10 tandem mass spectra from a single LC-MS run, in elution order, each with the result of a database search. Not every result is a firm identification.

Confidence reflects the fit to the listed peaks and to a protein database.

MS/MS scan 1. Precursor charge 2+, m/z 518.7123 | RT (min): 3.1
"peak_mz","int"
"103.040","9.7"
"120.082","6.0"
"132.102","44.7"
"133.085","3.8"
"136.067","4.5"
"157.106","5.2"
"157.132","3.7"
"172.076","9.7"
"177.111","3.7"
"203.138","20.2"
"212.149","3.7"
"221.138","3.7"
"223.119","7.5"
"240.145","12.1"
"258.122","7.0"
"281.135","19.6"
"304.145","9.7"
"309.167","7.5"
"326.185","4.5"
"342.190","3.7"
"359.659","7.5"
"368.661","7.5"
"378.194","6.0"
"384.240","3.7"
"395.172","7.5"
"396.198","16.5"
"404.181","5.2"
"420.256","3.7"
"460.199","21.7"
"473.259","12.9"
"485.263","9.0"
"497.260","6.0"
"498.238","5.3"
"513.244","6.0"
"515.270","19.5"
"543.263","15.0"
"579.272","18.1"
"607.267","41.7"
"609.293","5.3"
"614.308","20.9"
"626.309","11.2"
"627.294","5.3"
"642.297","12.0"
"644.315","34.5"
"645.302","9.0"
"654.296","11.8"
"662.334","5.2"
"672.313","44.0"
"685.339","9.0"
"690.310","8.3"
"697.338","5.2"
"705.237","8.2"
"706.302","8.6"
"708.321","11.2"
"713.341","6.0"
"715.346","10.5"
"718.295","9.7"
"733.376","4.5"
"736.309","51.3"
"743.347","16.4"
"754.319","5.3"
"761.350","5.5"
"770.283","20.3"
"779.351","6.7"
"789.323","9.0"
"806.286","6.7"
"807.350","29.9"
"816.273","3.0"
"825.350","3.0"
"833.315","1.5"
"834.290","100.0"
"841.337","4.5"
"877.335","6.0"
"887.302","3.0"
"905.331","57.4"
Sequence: RM[Oxidation]SS[Phospho]FEAL
Assignment confidence: 50%
Other possibilities: RM[Oxidation]S[Phospho]SFEAL, 50%
Matched peaks under the best match: 834.290 is b6, 905.331 is b7, 736.309 is b6-H3PO4, 132.102 is y1, 607.267 is b5-H3PO4, 807.350 is b7-H3PO4, 460.199 is b4-H3PO4, 203.138 is y2, 240.145 is b2-CH4SO, 304.145 is b2, 705.237 is b5, 368.661 is b6-H3PO4^2+, 120.082 is imm(F), 877.335 is a7, 404.181 is b7-H3PO4^2+, 816.273 is b6-H2O, 887.302 is b7-H2O

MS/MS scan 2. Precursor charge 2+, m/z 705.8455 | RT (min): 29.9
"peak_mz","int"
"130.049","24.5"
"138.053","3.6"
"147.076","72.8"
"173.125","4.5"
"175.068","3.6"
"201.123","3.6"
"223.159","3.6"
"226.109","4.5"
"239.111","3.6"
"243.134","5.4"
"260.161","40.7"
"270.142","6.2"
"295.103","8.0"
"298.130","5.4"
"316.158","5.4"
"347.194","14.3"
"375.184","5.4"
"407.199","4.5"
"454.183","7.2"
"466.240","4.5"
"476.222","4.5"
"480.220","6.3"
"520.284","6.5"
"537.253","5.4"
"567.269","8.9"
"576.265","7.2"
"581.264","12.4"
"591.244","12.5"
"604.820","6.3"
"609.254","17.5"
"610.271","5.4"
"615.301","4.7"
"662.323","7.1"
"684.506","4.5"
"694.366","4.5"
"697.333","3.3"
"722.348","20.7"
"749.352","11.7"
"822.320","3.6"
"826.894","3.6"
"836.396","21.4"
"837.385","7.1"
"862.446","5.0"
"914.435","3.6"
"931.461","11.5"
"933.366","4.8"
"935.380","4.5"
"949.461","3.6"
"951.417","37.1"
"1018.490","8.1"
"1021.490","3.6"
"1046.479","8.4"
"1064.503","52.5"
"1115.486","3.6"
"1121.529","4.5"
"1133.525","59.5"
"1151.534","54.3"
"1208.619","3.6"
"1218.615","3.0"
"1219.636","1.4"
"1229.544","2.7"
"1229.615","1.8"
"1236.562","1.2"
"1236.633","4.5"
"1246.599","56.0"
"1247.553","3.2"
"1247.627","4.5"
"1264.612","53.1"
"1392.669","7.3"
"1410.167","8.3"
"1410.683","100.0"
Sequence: DSPATHINDLSLQ
Assignment confidence: 99%
Monoisotopic mass: 1409.6787 Da
Precursor mass error: -1.6 ppm
Explained intensity: 76%
Bonds covered: 8 of 12
Matched peaks: 1410.683 is precursor, 147.076 is y1, 1133.525 is b11-H2O, 1246.599 is b12-H2O, 1151.534 is b11, 1264.612 is b12, 1064.503 is b10, 260.161 is y2, 951.417 is b9, 130.049 is y1-NH3, 836.396 is b8, 722.348 is b7, 609.254 is b6, 347.194 is y3, 591.244 is b6-H2O, 581.264 is a6, 567.269 is b11-H2O^2+, 1046.479 is b10-H2O, 576.265 is b11^2+, 604.820 is y11^2+, 480.220 is HIND internal, 243.134 is y2-NH3, 466.240 is THIN internal, 175.068 is a2, 201.123 is LS internal, 1208.619 is y11, 697.333 is precursor-NH3^2+

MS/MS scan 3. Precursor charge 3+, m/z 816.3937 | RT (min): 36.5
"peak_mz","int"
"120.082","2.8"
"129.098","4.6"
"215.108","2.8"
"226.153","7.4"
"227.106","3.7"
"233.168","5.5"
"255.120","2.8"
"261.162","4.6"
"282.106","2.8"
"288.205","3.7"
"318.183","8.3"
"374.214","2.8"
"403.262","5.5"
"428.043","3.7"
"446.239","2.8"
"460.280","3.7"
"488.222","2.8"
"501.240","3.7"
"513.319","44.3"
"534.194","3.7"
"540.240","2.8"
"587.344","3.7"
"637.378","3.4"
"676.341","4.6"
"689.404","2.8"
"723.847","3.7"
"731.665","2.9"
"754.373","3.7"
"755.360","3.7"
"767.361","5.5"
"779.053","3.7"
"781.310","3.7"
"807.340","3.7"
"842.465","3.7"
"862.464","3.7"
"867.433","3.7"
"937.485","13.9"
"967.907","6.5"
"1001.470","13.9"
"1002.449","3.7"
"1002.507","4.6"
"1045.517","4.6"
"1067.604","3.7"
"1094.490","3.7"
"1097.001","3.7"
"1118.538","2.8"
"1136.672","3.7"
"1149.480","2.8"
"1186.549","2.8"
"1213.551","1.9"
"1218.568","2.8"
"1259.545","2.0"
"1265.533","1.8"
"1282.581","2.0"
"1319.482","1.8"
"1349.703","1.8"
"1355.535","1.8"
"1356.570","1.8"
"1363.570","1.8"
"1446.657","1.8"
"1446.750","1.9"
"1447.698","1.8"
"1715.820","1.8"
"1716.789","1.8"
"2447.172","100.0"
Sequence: IFGLGKPEPKS[Phospho]PDPEM[Oxidation]DPQLR
Assignment confidence: 90%
Monoisotopic mass: 2446.1604 Da
Precursor mass error: -0.4 ppm
Explained intensity: 55%
Bonds covered: 8 of 20
Matched peaks: 2447.172 is precursor, 513.319 is y4, 1001.470 is y8, 318.183 is b3, 233.168 is a2, 261.162 is b2, 1067.604 is b10, 288.205 is y2, 501.240 is y8^2+, 723.847 is b13^2+, 754.373 is y13-H3PO4^2+, 842.465 is b8, 120.082 is imm(F), 1118.538 is y20-H3PO4^2+, 1282.581 is y11-H3PO4, 1213.551 is y10

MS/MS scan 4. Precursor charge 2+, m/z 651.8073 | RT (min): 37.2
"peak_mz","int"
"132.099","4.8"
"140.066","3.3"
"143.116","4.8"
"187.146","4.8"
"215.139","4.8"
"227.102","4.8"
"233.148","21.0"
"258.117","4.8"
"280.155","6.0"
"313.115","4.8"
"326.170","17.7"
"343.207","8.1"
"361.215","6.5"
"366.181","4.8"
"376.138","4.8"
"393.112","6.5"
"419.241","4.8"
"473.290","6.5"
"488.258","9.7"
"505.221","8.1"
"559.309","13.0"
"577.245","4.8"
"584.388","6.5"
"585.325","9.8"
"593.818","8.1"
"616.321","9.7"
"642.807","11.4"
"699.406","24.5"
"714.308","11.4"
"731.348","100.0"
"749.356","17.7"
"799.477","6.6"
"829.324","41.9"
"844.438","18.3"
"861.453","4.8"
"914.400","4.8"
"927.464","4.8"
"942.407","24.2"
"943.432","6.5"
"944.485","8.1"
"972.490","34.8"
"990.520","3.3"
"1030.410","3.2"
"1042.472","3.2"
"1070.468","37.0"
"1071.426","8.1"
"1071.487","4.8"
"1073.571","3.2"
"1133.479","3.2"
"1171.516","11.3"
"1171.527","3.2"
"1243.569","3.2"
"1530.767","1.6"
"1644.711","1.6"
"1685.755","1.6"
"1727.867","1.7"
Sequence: RVYS[Phospho]AGDIQTL
Assignment confidence: 99%
Monoisotopic mass: 1301.6017 Da
Precursor mass error: -1.3 ppm
Explained intensity: 57%
Bonds covered: 5 of 10
Matched peaks: 731.348 is b7-H3PO4, 829.324 is b7, 1070.468 is b9, 972.490 is b9-H3PO4, 942.407 is b8, 233.148 is y2, 844.438 is b8-H3PO4, 642.807 is precursor-H2O^2+, 1171.516 is b10, 488.258 is b4-H3PO4, 616.321 is b6-H3PO4, 280.155 is b5-H3PO4^2+, 215.139 is y2-H2O, 366.181 is b7-H3PO4^2+, 419.241 is b3, 1030.410 is y9-NH3, 1042.472 is a9

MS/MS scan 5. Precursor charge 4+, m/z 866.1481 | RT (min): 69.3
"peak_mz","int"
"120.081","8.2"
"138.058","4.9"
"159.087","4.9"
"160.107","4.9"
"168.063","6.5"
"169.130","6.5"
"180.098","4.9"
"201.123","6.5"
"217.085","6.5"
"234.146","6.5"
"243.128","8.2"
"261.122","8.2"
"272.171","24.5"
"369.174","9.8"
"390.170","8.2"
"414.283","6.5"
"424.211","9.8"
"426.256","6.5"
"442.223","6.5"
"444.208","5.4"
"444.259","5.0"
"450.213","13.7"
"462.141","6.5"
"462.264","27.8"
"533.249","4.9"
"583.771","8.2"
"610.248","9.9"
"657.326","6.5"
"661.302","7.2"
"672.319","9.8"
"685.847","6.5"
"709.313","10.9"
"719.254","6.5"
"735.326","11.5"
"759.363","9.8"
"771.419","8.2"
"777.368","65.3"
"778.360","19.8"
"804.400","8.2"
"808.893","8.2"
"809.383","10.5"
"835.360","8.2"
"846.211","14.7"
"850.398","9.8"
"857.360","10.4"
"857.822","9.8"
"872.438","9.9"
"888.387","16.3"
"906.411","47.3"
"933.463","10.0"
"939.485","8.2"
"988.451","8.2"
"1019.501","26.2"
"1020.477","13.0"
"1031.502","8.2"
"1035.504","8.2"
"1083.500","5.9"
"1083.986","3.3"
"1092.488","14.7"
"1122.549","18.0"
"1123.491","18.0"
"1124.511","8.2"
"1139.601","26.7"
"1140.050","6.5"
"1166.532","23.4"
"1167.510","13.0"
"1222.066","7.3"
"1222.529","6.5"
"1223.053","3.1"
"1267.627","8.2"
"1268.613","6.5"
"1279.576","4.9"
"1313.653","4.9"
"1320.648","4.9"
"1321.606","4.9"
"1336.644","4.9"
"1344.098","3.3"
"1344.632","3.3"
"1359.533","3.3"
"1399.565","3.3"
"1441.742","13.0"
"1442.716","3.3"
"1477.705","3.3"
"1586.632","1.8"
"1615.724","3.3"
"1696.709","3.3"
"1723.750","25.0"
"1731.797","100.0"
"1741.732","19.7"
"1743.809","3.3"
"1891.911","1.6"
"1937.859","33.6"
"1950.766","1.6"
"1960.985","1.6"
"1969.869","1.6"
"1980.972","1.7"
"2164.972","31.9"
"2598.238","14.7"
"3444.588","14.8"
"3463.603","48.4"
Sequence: RLMDYGYHAPTM[Dioxidation]SWPVSGTLM[Oxidation]IEPTESESK
Assignment confidence: 25%
Other possibilities: RLMDYGYHAPTMSW[Dioxidation]PVSGTLM[Oxidation]IEPTESESK, 5%
Matched peaks under the best match: 777.368 is y7, 906.411 is y8, 1937.859 is b16, 2164.972 is b19-H2O, 1019.501 is y9, 1723.750 is b14-H2O, 1166.532 is y10, 1741.732 is b14, 888.387 is y8-H2O, 450.213 is y4, 759.363 is y7-H2O, 390.170 is M[Oxidation]IE internal, 583.771 is y10^2+, 988.451 is y18-H2O^2+, 1222.066 is b21^2+, 661.302 is b5-H2O, 201.123 is b3^2+, 234.146 is y2, 1083.500 is b19-NH3^2+

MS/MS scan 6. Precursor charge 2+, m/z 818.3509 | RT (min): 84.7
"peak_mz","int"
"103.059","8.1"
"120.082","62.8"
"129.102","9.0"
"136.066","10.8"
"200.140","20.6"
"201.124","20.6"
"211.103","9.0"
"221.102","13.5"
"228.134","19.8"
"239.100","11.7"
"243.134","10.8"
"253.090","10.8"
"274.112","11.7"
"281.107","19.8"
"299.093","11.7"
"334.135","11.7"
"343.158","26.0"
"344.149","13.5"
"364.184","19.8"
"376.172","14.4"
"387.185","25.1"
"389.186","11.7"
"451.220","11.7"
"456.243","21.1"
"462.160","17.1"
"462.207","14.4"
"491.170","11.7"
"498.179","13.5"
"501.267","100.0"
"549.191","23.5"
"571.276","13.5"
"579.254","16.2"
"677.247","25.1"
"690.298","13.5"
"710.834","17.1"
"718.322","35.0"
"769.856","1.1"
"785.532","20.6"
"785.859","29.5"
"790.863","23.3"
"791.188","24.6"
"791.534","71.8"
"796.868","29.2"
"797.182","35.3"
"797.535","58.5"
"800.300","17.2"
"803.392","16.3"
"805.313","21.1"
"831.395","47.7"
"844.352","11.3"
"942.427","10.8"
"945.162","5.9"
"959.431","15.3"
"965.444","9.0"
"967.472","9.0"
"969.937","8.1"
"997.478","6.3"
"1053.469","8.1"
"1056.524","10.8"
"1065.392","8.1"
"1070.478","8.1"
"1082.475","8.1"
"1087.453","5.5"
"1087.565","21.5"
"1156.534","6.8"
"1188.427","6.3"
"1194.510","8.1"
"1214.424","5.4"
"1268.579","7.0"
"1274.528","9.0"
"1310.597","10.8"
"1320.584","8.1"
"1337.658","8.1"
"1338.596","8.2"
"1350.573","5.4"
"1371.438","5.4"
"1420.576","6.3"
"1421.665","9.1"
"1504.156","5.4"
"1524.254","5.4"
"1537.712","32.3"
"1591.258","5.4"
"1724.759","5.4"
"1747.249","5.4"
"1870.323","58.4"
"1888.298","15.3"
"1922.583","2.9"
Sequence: NLDIDM[Oxidation]IQQSYT[Phospho]V
Assignment confidence: 98%
Monoisotopic mass: 1634.6899 Da
Precursor mass error: -1.6 ppm
Explained intensity: 29%
Bonds covered: 9 of 12
Matched peaks: 831.395 is b7, 718.322 is b6, 343.158 is b3, 677.247 is y5, 549.191 is y4, 805.313 is y6, 456.243 is b4, 200.140 is a2, 201.124 is y2-H3PO4, 228.134 is b2, 364.184 is y3-H3PO4, 462.160 is y3, 803.392 is a7, 959.431 is b8, 571.276 is b5, 389.186 is M[Oxidation]IQ internal, 451.220 is y4-H3PO4, 942.427 is b8-NH3, 1310.597 is y11-H3PO4, 967.472 is y8-H3PO4, 1070.478 is b9-NH3, 1082.475 is y9-H3PO4, 1320.584 is b11-NH3, 1156.534 is b10-H2O

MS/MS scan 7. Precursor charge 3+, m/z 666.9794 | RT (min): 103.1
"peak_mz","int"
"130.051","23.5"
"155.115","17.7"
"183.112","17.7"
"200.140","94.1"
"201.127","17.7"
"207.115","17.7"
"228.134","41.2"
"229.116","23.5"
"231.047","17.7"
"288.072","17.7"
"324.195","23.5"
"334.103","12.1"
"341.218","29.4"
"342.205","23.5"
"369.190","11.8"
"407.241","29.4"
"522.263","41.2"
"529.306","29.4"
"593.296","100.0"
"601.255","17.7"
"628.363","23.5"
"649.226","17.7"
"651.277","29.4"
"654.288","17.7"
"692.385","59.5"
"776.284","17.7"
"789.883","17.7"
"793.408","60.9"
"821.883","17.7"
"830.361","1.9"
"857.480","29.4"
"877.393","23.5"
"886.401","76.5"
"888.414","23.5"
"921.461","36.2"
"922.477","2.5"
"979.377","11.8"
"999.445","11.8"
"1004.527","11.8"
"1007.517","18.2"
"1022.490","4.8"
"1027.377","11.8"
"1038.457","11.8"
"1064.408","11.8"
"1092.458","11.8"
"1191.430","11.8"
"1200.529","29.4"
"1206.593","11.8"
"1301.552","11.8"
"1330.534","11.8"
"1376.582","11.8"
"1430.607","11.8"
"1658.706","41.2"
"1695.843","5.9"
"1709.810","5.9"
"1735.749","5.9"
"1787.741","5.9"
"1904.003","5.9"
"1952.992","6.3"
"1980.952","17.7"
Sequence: NLLDLTC[Glutathione]QTVADM[Oxidation]IK
Assignment confidence: 85%
Monoisotopic mass: 1997.9108 Da
Precursor mass error: +2.8 ppm
Explained intensity: 46%
Bonds covered: 7 of 14
Matched peaks: 593.296 is y5, 200.140 is a2, 886.401 is y13^2+, 793.408 is y7, 228.134 is b2, 522.263 is y4, 1658.706 is y12, 921.461 is y8, 341.218 is b3, 324.195 is b3-NH3, 342.205 is LLD internal, 628.363 is y6-CH4SO, 877.393 is y13-H2O^2+, 1430.607 is y10

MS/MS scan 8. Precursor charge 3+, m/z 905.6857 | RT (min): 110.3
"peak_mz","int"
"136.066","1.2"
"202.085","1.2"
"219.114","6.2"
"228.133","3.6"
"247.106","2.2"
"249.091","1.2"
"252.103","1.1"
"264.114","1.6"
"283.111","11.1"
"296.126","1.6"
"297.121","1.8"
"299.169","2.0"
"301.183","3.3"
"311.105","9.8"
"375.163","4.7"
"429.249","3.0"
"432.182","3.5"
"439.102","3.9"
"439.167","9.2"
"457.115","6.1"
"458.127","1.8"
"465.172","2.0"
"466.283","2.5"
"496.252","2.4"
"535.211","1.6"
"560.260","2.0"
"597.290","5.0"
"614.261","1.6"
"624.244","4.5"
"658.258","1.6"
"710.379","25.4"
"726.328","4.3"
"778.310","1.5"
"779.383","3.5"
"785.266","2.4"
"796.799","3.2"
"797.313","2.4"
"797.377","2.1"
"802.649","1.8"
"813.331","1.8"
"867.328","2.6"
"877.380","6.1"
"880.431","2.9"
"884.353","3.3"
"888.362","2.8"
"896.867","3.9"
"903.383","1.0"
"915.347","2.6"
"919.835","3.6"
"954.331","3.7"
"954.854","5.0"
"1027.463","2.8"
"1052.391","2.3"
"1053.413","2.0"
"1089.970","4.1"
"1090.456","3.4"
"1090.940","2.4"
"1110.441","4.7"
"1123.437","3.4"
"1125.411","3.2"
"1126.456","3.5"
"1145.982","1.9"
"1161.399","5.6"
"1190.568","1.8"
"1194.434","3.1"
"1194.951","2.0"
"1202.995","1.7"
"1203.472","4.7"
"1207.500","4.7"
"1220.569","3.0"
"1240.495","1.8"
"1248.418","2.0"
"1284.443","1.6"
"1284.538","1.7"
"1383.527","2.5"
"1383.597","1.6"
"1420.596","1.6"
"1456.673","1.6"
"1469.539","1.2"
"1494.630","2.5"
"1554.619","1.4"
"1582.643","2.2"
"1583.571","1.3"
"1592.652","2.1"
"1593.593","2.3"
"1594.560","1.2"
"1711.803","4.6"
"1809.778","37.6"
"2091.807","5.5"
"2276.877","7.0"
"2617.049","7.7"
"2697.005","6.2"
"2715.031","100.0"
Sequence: no peptide assigned

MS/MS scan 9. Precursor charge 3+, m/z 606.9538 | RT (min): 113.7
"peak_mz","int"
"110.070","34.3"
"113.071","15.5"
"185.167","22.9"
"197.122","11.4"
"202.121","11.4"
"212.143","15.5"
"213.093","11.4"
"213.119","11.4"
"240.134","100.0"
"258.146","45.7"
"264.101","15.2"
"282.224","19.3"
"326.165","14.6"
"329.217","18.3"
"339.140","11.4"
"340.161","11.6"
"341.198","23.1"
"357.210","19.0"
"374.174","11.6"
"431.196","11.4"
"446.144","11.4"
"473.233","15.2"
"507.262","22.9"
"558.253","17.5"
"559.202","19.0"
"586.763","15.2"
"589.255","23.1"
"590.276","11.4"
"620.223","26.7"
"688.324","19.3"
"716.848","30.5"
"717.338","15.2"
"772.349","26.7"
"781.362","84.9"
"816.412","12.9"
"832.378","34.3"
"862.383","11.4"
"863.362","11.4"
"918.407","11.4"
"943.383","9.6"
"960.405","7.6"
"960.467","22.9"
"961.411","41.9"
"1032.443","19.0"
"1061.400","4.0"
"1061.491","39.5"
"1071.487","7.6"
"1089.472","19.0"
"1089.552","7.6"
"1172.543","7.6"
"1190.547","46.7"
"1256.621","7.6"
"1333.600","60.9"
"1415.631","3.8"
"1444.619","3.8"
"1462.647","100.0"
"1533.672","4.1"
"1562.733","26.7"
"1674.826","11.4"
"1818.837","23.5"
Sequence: GSIVGSQTGAVLC[Glutathione]GHK
Assignment confidence: 85%
Monoisotopic mass: 1817.8400 Da
Precursor mass error: -0.2 ppm
Explained intensity: 46%
Bonds covered: 8 of 15
Matched peaks: 240.134 is b3-H2O, 1462.647 is y12, 781.362 is y13^2+, 1190.547 is y9, 258.146 is b3, 961.411 is y6, 110.070 is imm(H), 772.349 is y13-H2O^2+, 341.198 is y3, 357.210 is b4, 1032.443 is y7, 1089.472 is y8, 329.217 is a4, 586.763 is y9-H2O^2+, 1674.826 is y14, 1444.619 is y12-H2O

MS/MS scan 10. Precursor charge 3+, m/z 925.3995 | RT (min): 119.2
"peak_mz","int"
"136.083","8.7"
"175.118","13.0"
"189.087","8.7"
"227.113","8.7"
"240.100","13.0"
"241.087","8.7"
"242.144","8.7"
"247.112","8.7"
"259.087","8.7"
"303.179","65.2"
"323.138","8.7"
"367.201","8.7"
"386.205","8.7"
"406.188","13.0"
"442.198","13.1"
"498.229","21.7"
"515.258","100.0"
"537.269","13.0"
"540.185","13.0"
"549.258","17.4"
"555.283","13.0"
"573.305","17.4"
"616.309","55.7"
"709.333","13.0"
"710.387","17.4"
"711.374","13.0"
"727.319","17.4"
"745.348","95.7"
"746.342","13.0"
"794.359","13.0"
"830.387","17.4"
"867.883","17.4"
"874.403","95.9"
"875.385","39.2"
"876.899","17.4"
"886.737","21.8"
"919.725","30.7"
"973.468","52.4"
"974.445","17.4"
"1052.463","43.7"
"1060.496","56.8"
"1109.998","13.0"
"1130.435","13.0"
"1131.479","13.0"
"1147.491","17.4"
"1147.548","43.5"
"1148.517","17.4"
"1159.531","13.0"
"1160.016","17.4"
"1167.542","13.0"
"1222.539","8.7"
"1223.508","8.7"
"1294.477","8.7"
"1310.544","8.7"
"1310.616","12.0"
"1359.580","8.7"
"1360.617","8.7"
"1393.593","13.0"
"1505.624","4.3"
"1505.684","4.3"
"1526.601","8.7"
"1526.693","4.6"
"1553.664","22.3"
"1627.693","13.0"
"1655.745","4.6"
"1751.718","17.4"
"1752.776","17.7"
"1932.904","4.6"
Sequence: TSSTTLSQHPQSQYS[Phospho]SVEETPDGAR as its M+1 isotope
Assignment confidence: 10%
Other possibilities: TSSTTLSQHPQS[Phospho]QYSSVEETPDGAR as its M+1 isotope, 10%; TSSTTLS[Phospho]QHPQSQYSSVEETPDGAR as its M+1 isotope, 10%; TSSTTLS[Phospho]QHPQSQ[Deamidated]YSSVEETPDGAR, 10%
Matched peaks under the best match: 515.258 is y5, 874.403 is y8, 745.348 is y7, 303.179 is y3, 1060.496 is y10, 616.309 is y6, 973.468 is y9, 498.229 is y5-NH3, 1148.517 is y20^2+, 175.118 is y1, 189.087 is b2

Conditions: Experimental condition: organism: Physcomitrella patens. The digestion used trypsin. Note that the instrument was TripleTOF 5600.